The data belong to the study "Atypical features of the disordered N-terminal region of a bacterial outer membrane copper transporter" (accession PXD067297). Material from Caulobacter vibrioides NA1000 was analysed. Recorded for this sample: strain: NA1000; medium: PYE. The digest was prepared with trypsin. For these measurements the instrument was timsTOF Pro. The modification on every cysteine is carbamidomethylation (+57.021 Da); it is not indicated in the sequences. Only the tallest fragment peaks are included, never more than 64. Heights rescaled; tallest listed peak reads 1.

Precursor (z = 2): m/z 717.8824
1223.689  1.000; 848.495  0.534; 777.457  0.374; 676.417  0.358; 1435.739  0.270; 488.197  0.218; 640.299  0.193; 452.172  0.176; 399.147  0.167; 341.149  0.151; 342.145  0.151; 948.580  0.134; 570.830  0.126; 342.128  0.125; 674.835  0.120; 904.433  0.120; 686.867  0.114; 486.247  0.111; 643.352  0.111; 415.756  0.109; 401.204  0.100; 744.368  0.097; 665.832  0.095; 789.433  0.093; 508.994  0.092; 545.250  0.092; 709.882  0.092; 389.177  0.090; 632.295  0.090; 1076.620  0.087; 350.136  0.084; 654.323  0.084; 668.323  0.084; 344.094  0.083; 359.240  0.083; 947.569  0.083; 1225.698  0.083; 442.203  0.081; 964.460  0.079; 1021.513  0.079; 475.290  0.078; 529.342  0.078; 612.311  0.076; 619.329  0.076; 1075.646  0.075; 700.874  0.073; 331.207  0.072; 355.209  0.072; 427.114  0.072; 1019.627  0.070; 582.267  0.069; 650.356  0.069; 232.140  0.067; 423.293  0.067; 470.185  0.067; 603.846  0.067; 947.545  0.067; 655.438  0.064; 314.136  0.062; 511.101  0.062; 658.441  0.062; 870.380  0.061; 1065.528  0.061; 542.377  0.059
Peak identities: 359.240 is y3 +LAR | 529.342 is y5 +IG | 676.417 is y6 +F | 777.457 is y7 +T | 848.495 is y8 +A | 947.569 is y9 +V | 1075.646 is y11 +GA | 488.197 is b5 | 415.756 is y8-H2O^2 | 342.128 is b3-H2O | 399.147 is b4-H2O | 470.185 is b5-H2O | 640.299 is b7-H2O
Peptide: EETGAVATFIGLAR (0.99)
Elemental formula: C63H103N17O21
Monoisotopic mass: 1433.7514 Da
Precursor error: -0.8 ppm
Bond coverage: 7 of 13
Source protein: Molybdopterin synthase catalytic subunit (moaE, Q9AC50)
Taxon: Caulobacter vibrioides
Neutral mass: 1433.750 Da